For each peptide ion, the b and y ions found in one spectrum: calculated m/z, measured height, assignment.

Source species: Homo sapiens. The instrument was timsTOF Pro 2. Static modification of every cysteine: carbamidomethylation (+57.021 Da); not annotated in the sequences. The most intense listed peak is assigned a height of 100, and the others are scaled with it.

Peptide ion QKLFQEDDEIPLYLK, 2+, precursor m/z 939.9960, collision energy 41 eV
257.161	61	b2
260.197	70	y2
370.245	30	b3
423.260	42	y3
517.313	16	b4
536.344	16	y4
633.397	52	y5
645.372	57	b5
746.481	14	y6
774.414	67	b6
990.551	67	y8
1004.468	65	b8
1105.578	74	y9
1133.511	100	b9
1234.620	16	y10
1246.595	75	b10
1362.679	36	y11
1509.747	35	y12

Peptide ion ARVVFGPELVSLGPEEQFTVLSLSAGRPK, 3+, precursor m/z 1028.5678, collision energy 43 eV
244.166	47	y2
426.282	35	b4
457.288	40	y4
485.279	64	b9++
514.317	38	y10++
528.325	28	y5
534.814	28	b10++
564.840	100	y11++
578.330	55	b11++
615.357	66	y6
630.372	26	b6
727.425	31	b7
728.441	14	y7
766.925	53	y14++
776.430	35	b15++
815.473	41	y8
840.951	26	b16++
879.973	28	y16++
928.557	44	y9
965.026	29	y18++
969.552	12	b9
978.515	85	b18++
1008.542	68	y19++
1027.626	44	y10
1029.039	27	b19++
1058.076	59	y20++
1068.620	68	b10
1128.674	14	y11
1135.115	26	b21++
1155.652	26	b11
1268.736	25	b12
1275.742	15	y12
1325.758	27	b13
1329.711	12	y25++
1420.769	29	b27++

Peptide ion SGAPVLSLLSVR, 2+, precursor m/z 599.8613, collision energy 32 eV
313.151	68	b4
361.219	15	y3
412.219	14	b5
474.303	70	y4
587.388	30	y5
674.420	68	y6
725.419	29	b8
787.504	100	y7
886.572	28	y8
983.625	39	y9

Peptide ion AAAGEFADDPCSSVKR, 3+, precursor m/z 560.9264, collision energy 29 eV
402.282	8	y3
417.219	94	y7++
474.732	61	y8++
489.314	8	y4
532.245	46	y9++
547.251	39	b6
567.764	32	y10++
576.346	91	y5
641.298	100	y11++
734.330	25	y13++
736.377	42	y6
769.849	32	y14++
833.430	45	y7
948.457	23	y8
1063.484	56	y9
1134.521	17	y10
1281.589	15	y11

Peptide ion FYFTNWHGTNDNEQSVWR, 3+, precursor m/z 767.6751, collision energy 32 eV
311.139	24	b2
338.182	43	y5++
361.198	36	y2
459.725	10	y7++
547.299	37	y4
559.255	20	b4
574.260	30	y9++
675.357	29	y5
721.824	61	y12++
749.313	61	b12++
804.400	7	y6
871.885	28	y14++
922.409	53	y15++
995.943	88	y16++
996.436	100	b7
1033.470	17	y8
1077.475	30	y17++
1147.513	29	y9
1248.560	27	y10
1305.582	15	y11

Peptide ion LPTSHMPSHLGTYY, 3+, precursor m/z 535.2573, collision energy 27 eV
312.192	29	b3
345.145	100	y2
399.224	12	b4
494.737	57	b9++
534.745	31	y9++
536.283	25	b5
551.279	30	b10++
579.790	98	b11++
616.298	30	y5
630.314	52	b12++
646.790	35	y11++
745.840	12	y13++
937.441	27	y8
988.467	27	b9
1068.482	75	y9
1205.541	42	y10

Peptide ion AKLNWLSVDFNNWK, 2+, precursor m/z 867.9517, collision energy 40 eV
200.139	97	b2
313.223	88	b3
333.192	38	y2
427.266	69	b4
447.235	34	y3
561.278	100	y4
613.346	61	b5
708.346	38	y5
726.430	66	b6
813.462	13	b7
823.373	47	y6
922.442	55	y7
1009.474	40	y8
1027.557	40	b9
1122.558	30	y9
1174.625	13	b10
1288.668	18	b11
1308.637	34	y10
1402.711	13	b12
1422.680	65	y11
1535.764	58	y12

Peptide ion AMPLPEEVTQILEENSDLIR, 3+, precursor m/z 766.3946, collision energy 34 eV
300.138	14	b3
359.198	97	y6++
401.287	29	y3
413.222	52	b4
516.314	71	y4
544.783	44	y9++
603.346	100	y5
639.317	53	b6
665.354	26	y11++
717.389	78	y6
846.432	44	y7
867.428	41	b8
894.455	86	y15++
942.981	80	y16++
975.474	58	y8
999.523	12	y17++
1048.050	44	y18++
1088.558	87	y9
1096.534	29	b10
1201.642	12	y10
1209.618	11	b11
1329.701	23	y11
1430.749	24	y12